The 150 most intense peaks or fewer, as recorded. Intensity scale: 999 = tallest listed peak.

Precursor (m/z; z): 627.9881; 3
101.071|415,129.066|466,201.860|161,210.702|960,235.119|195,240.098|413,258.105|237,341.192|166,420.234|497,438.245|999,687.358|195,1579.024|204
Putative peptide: EQQGTTAIGM[+15.9949]NIAIPHGK [tentative, 60%]
Precursor neutral mass: 1880.942 Da
Fragment ions: 101.071 = imm. Q | 240.098 = b2-H2O | 258.105 = b2 | 341.192 = y3 | 420.234 = y4-H2O | 438.245 = y4

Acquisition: This one is from Bacillus subtilis subsp. subtilis str. 168. Recorded for this sample: strain: 168. enzyme=trypsin. The peptides were measured on Q Exactive.